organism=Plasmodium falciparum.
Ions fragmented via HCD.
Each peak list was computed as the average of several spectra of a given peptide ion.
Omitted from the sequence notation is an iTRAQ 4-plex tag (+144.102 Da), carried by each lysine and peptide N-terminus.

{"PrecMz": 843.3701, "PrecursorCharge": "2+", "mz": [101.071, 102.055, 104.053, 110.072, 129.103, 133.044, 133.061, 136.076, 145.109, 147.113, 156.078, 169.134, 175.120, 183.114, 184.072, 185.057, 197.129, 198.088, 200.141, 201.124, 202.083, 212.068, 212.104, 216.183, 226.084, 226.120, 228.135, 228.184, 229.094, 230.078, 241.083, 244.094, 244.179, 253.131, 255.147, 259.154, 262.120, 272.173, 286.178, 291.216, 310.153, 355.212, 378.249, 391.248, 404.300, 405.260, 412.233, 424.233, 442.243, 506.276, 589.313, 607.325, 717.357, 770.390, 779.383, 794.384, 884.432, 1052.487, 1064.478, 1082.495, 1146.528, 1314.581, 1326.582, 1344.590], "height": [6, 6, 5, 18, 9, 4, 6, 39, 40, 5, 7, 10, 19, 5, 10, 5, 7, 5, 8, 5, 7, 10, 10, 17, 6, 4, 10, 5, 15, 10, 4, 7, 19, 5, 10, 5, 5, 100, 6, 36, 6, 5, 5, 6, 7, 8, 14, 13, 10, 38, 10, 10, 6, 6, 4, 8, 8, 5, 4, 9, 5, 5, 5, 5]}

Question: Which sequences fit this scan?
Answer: VFDTYNFDST[Phospho]PR
Match probability: 90%
Competing matches: VFDTYNFDS[Phospho]TPR [5%]
Localization is not certain.

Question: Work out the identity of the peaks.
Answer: 272.173 y2, 145.109 tag ion, 136.076 imm Y, 506.276 b3, 175.120 y1, 244.179 b1, 216.183 a1, 442.243 y4-H3PO4, 607.325 b4, 255.147 y2-NH3, 589.313 b4-H2O, 1082.495 y9-H3PO4, 794.384 p-H3PO4(2+), 884.432 b6, 770.390 b5, 391.248 b2, 262.120 internal-NF, 1146.528 b8, 1344.590 y11-H3PO4, 355.212 y3-H3PO4

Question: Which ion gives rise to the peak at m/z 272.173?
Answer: The peak at m/z 272.173 comes from y2, that is, the last 2 residues (PR), charge 1+.

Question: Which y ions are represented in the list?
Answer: y1 and y2.

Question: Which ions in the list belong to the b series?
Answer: b1, b2, b3, b4, b5, b6 and b8.